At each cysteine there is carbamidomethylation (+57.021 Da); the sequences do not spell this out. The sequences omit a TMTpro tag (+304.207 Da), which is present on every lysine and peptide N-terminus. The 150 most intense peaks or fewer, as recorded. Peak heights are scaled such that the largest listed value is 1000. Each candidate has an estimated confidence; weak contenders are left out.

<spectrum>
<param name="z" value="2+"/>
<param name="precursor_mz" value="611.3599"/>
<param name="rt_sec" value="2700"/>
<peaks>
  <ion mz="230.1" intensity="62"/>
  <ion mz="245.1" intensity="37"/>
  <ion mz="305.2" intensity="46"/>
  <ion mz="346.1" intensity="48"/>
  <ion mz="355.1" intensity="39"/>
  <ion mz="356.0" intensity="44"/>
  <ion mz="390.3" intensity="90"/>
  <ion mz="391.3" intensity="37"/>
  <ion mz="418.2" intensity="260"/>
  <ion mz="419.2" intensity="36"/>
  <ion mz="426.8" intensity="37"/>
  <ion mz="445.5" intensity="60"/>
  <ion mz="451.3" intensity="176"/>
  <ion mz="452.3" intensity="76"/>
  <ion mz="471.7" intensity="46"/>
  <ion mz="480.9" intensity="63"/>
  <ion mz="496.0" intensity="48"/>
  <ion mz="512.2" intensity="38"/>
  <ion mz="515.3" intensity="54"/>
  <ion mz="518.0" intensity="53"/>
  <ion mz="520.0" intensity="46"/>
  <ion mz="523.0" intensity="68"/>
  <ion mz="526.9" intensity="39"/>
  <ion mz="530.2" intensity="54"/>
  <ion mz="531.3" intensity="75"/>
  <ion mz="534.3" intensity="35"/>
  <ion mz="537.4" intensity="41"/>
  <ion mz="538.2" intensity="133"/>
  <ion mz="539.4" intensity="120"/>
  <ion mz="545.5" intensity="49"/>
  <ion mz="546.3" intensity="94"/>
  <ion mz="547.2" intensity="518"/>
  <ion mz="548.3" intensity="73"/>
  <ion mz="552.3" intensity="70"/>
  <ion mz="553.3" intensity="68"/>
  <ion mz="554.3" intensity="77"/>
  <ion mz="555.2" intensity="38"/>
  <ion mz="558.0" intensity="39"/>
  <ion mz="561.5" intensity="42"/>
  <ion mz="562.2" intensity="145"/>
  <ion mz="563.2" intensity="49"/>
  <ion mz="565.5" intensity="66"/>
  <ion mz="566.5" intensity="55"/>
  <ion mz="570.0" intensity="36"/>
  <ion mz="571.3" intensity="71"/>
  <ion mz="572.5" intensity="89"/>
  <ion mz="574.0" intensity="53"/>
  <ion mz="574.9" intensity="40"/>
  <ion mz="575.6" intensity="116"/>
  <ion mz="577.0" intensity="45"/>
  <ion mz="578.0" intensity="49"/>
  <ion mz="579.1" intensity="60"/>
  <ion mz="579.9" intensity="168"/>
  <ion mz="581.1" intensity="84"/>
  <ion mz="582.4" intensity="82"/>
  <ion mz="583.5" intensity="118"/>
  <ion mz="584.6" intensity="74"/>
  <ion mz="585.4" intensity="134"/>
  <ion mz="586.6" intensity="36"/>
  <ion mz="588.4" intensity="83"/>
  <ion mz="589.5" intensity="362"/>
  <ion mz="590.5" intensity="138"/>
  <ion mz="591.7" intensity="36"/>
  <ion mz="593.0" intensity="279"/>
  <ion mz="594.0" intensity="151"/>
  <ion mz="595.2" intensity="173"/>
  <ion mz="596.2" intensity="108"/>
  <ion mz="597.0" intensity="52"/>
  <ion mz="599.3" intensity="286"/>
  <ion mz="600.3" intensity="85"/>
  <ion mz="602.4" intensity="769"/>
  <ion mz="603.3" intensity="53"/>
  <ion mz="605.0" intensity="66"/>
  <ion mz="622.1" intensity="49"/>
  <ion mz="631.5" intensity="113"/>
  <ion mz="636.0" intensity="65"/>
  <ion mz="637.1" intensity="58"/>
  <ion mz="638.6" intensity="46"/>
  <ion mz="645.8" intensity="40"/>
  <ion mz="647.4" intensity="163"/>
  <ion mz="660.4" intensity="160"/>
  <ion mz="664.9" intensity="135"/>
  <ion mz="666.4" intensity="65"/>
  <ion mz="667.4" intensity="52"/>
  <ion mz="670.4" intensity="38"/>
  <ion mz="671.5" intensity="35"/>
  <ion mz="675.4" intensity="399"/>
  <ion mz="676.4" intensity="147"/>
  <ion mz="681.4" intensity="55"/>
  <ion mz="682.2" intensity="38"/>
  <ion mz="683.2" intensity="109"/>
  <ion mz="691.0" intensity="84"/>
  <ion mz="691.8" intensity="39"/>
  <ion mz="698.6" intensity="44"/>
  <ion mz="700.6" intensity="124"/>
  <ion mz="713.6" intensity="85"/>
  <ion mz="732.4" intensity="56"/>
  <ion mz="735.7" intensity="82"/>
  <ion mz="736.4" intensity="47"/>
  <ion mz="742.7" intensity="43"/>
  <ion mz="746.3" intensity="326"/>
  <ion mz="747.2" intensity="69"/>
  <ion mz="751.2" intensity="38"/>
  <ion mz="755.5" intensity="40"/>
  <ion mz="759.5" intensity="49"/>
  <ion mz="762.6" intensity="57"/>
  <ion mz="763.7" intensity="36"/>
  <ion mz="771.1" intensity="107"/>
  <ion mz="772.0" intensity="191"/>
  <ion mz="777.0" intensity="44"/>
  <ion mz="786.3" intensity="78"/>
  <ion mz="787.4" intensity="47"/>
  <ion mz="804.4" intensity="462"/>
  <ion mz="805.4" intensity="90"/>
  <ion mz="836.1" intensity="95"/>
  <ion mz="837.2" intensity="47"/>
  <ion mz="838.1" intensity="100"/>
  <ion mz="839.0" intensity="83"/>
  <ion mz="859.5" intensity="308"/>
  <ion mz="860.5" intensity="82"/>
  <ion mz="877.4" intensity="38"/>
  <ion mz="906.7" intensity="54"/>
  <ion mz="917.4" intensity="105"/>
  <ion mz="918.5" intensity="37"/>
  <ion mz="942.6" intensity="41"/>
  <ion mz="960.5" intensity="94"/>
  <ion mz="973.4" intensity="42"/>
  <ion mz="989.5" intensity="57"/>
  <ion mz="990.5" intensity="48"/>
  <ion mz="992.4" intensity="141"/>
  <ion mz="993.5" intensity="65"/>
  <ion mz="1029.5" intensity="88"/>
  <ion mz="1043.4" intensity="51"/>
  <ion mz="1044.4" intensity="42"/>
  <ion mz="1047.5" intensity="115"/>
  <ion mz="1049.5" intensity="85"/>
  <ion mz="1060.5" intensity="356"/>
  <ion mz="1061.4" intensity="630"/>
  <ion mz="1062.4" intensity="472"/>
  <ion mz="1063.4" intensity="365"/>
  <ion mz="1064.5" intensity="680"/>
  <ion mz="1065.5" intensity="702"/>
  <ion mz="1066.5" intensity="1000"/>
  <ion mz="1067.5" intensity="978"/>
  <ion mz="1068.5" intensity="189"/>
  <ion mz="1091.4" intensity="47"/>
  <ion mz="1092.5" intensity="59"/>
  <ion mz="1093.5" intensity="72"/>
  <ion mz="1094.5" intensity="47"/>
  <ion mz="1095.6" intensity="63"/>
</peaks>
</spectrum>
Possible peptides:
* LQEALTSR, probability 98%
PTMs: only the fixed ones; Molecular formula: C46[13C]7H93N13[15N]2O17; Precursor mass error: +0.3 ppm; Explained intensity: 22%; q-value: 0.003; Source protein: Golgin subfamily B member 1 (GOLGB1, Q14789); Position in protein: 1180-1187; Protein's organism: Homo sapiens; Observed mass: 1220.705 Da; Residues the ladder does not order: none
Fragment annotation: 547.2 is y5+, 804.4 is y7+ +QE, 418.2 is b1+ +L, 546.3 is b2+ +Q, 675.4 is b3+ +E, 746.3 is b4+ +A, 859.5 is b5+ +L, 960.5 is b6+ +T, 1047.5 is b7+ +S, 245.1 is y2-NH3+, 346.1 is y3-NH3+, 942.6 is b6-H2O+, 1029.5 is b7-H2O+, 647.4 is a3+, 602.4 is parent-H2O++, 419.2 is b1+ isotope, 548.3 is y5+ isotope, 747.2 is b4+ isotope, 805.4 is y7+ isotope, 860.5 is b5+ isotope

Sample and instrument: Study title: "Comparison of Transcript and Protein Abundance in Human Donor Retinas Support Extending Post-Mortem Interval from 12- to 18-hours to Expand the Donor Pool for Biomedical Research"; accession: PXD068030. The sample was sourced from Homo sapiens. Recorded for this sample: material: retina (macular punch inferior to fovea); mixed in multiplex: post-mortem interval 12 h and 18 h, 7 donors; fraction: high pH fraction 23% acetonitrile. The proteins had been digested by trypsin. The spectra come from Orbitrap Eclipse, and fragmentation was by CID. Low-resolution MS/MS; allow 0.5 m/z on fragment masses.